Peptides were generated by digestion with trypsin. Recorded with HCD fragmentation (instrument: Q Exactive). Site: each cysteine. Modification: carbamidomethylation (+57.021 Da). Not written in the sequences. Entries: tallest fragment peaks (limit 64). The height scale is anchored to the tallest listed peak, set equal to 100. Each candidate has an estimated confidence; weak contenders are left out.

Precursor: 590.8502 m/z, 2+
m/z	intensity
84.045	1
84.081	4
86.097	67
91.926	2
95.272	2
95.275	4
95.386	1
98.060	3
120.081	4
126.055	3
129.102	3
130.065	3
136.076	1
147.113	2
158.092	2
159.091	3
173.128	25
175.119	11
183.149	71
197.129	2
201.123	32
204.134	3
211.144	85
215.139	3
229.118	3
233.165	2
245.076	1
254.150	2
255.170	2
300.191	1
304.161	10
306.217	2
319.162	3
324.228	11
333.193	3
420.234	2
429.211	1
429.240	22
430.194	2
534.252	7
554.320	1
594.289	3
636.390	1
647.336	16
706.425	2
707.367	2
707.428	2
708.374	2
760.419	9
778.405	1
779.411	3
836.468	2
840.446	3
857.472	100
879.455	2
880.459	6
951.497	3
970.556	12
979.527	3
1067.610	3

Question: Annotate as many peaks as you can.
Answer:
- 175.119: y1 +R
- 304.161: y2 +E
- 534.252: y4 +TE
- 647.336: y5 +L
- 760.419: y6 +L
- 857.472: y7 +P
- 429.240: y7^2
- 970.556: y8 +I
- 1067.610: y9 +P
- 211.144: b2 +LP
- 324.228: b3 +I
- 158.092: y1-17
- 840.446: y7-17
- 420.234: y7-18^2
- 306.217: b3-18
- 183.149: a2
- 197.129: int LT-18
- 215.139: int LT
- 554.320: int PLLTE
- 84.045: immonium E-18
- 86.097: immonium L/I

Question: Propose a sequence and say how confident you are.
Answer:
* LPIPLLTEER, 0.99